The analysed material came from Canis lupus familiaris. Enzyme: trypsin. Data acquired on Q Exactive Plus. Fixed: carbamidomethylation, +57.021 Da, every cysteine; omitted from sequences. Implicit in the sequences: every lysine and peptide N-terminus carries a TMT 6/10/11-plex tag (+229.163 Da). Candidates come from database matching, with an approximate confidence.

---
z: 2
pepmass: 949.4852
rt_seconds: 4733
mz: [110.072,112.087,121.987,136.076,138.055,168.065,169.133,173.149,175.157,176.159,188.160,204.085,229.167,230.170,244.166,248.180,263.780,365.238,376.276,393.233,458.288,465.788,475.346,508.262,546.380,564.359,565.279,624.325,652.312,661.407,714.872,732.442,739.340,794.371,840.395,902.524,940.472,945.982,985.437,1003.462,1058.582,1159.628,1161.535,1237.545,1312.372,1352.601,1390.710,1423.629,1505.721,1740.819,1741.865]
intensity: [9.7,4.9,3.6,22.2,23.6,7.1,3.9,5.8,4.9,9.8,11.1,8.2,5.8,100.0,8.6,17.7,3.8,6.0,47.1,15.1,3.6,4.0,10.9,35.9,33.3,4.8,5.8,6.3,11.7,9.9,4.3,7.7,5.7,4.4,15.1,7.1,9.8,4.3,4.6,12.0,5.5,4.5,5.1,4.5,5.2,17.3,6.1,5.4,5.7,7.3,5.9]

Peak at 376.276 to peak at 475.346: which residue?
The spacing comes out at 99.070. That corresponds to valine (V), residue mass 99.068.

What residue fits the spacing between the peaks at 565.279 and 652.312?
The observed gap, 87.033, agrees with the residue mass of serine (S), 87.032.

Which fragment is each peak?
376.276 y1 +K; 475.346 y2 +V; 546.380 y3 +A; 661.407 y4 +D; 732.442 y5 +A; 1058.582 y7 +YY; 1159.628 y8 +T; 1390.710 y11 +GSS; 1505.721 y12 +D; 393.233 b1 +Y; 508.262 b2 +D; 565.279 b3 +G; 652.312 b4 +S; 739.340 b5 +S; 840.395 b6 +T; 1003.462 b7 +Y; 1237.545 b9 +YA; 1352.601 b10 +D; 1423.629 b11 +A; 985.437 b7-H2O; 365.238 a1; 940.472 precursor-H2O 2+; 136.076 immonium Y; 230.170 cleaved tag

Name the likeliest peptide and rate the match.
YDGSSTYYADAVK
Posterior probability: 0.99

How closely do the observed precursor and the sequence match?
Calculation gives m/z 949.4828, hence an error of +2.5 ppm.

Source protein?
Ig-like domain-containing protein (A0A8C0S920), residues 72 to 84; the same sequence is also encoded elsewhere (other genes: 8).

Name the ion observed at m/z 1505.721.
m/z 1505.721 is due to y12, that is, the last 12 residues (DGSSTYYADAVK), charge 1+.

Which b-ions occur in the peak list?
b1, b2, b3, b4, b5, b6, b7, b9, b10 and b11.